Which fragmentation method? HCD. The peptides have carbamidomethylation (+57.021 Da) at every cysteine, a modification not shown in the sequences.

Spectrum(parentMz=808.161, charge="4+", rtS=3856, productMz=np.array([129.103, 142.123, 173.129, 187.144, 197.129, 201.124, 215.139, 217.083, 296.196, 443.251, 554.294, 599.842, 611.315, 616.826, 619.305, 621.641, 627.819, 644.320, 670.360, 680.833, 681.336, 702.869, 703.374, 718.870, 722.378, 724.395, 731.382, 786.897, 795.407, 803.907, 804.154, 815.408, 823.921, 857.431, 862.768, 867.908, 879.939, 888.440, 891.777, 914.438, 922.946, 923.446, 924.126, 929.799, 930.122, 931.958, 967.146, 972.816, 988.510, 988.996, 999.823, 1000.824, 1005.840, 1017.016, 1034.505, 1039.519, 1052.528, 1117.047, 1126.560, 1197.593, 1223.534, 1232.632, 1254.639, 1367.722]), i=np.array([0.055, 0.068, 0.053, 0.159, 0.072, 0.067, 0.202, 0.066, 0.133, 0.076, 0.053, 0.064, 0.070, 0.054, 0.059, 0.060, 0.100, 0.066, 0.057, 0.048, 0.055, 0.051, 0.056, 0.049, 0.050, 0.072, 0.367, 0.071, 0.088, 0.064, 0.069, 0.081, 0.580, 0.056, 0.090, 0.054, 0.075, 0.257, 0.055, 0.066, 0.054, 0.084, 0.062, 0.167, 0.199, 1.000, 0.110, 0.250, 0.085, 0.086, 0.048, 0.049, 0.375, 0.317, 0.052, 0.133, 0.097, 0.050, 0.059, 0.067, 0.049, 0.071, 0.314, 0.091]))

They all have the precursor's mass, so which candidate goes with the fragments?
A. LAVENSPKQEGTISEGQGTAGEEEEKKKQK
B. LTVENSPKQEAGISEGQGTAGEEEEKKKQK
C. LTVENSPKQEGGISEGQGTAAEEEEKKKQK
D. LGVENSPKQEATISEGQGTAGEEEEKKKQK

Chosen: B (LTVENSPKQEAGISEGQGTAGEEEEKKKQK). Compare the matched b and y ions: 14 for A, 27 for B, 13 for C and 14 for D.

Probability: 99%
Ion assignments: {"y(10)": 1232.632, "y(10)++": 616.826, "y(12)++": 702.869, "y(13)++": 731.382, "y(14)++": 795.407, "y(15)++": 823.921, "y(16)++": 888.440, "y(17)++": 931.958, "y(17)+++": 621.641, "y(18)++": 988.510, "y(19)++": 1017.016, "y(20)++": 1052.528, "y(21)++": 1117.047, "y(24)+++": 862.768, "y(25)+++": 891.777, "y(26)+++": 929.799, "y(27)+++": 972.816, "y(28)+++": 1005.840, "y(29)+++": 1039.519, "b(2)": 215.139, "b(4)": 443.251, "b(6)": 644.320, "b(10)": 1126.560, "b(11)": 1197.593, "b(12)": 1254.639, "b(12)++": 627.819, "b(13)": 1367.722, "y(1)-H2O": 129.103, "y(13)-H2O++": 722.378, "y(14)-NH3++": 786.897, "y(15)-NH3++": 815.408, "y(16)-NH3++": 879.939, "y(17)-H2O++": 922.946, "y(17)-NH3++": 923.446, "b(2)-H2O": 197.129, "b(3)-H2O": 296.196, "b(12)-NH3++": 619.305, "b(14)-H2O++": 718.870, "a(2)": 187.144, "precursor-NH3++++": 803.907, "int TV-CO": 173.129, "int TV": 201.124, "int SE": 217.083, "int PKQEA": 554.294, "int PKQEAG": 611.315, "y(12)++ 13C": 703.374, "precursor-NH3++++ 13C": 804.154}